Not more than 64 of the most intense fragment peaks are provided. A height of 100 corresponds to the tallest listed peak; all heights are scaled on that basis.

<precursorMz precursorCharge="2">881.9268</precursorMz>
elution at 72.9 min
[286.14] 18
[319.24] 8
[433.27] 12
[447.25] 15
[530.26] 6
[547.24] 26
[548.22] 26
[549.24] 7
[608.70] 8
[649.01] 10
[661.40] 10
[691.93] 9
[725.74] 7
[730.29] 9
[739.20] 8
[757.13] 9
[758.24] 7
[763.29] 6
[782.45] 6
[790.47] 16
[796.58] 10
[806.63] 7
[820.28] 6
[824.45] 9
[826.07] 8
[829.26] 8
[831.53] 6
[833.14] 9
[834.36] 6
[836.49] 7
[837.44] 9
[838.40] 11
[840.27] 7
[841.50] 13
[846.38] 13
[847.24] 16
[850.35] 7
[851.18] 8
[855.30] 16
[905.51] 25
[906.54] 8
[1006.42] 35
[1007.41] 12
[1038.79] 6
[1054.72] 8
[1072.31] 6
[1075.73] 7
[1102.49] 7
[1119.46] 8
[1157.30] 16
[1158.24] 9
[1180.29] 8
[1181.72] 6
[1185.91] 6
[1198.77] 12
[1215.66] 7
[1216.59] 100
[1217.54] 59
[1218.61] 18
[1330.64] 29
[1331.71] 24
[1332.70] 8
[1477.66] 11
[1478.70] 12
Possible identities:
  (+57.02)-LDFNPLTDELTGADGK (confidence 75%)
  LD(+57.02)FNPLTDELTGADGK (confidence 10%)
Too few site-determining ions to place the modification firmly.
Fragment matches (first sequence):
286.14 → b2
319.24 → y3
433.27 → b3
447.25 → y5
547.24 → b4
548.22 → y6
549.24 → y6 13C
661.40 → y7
790.47 → y8
841.50 → b7-NH3
905.51 → y9
906.54 → y9 13C
1006.42 → y10
1007.41 → y10 13C
1119.46 → y11
1215.66 → b10
1216.59 → y12
1217.54 → y12 13C
1330.64 → y13
1331.71 → y13 13C
1477.66 → y14
1478.70 → y14 13C

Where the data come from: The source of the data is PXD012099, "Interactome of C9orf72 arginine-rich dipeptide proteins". Sample from Drosophila melanogaster. The study identifies in vivo interaction partners of the toxic C9orf72 arginine-rich dipeptide repeat proteins (polyGR, polyPR) in adult Drosophila neurons. Tagged dipeptide proteins were expressed in adult neurons and purified by tandem affinity purification for LC-MS/MS, with polyGA as negative control and three independent replicates. Recorded for this sample: material: brain (adult neurons); genotype: elavGS-driven polyPR (90-100 repeats) with GSTAP tag; treatment: bait: polyPR; extract: tandem affinity purification (GSTAP). The digesting enzyme was trypsin. The mass spectrometer used was LTQ Orbitrap Velos, with CID as the fragmentation method. The fragment scans are low resolution (about ±0.5 m/z).